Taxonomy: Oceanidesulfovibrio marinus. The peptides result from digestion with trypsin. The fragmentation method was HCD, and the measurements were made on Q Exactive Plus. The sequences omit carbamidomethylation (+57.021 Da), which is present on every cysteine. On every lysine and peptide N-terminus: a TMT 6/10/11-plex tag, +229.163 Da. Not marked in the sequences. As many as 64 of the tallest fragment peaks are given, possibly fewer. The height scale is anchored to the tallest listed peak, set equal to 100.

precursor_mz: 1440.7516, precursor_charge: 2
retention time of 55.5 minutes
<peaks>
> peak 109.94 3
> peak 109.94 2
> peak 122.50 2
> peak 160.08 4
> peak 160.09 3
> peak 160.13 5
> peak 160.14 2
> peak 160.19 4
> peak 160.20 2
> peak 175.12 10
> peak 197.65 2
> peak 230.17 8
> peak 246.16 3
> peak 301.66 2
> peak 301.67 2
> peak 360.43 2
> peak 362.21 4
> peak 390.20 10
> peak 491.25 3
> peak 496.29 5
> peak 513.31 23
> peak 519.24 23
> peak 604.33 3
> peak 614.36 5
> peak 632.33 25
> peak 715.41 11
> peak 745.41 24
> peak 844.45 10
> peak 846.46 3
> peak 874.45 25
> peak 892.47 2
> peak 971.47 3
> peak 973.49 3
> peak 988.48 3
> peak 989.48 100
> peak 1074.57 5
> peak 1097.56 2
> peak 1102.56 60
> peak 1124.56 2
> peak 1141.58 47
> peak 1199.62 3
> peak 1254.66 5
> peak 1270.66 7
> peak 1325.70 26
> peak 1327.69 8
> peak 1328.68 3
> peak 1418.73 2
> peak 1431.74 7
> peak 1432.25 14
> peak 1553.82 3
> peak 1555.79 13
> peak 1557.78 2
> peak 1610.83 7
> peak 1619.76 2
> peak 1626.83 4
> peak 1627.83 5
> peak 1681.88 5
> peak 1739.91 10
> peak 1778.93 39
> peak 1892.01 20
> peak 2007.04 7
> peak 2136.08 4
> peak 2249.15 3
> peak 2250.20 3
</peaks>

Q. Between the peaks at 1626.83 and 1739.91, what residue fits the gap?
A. Observed 113.08, residue mass 113.08, matched to leucine or isoleucine (L/I).

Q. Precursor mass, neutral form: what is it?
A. 2879.489 Da, obtained as 2 × (m/z − 1.00728).

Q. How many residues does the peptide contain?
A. 25 residues long.

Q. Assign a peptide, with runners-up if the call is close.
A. CELLEDLPAGIDALPAEETTPGLAR
Confidence: firm
Could also be: none in contention

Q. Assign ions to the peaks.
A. b6 989.48; b7 1102.56; y11 1141.58; y18 1778.93; y13 1325.70; b5 874.45; b3 632.33; b4 745.41; y5 513.31; b2 519.24; y19 1892.01; prec-H2O++ M+1 1432.25; b12 1555.79; y7 715.41; y1 175.12; b1 390.20; y8 844.45; b14 1739.91; whole tag 230.17; b9 1270.66; y20 2007.04; y16 1610.83; prec-H2O++ 1431.74; y12 1254.66; y5-NH3 496.29; y6 614.36; b13 M+1 1627.83; a7 1074.57; y17 1681.88; y21 2136.08; b13 1626.83; a1 362.21; y2 246.16; y22 2249.15; a2 491.25; a3 604.33; b8 1199.62; y9 973.49; b6-H2O 971.47; y15 1553.82; a5 846.46; y11-NH3 1124.56

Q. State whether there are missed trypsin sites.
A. Count: 0.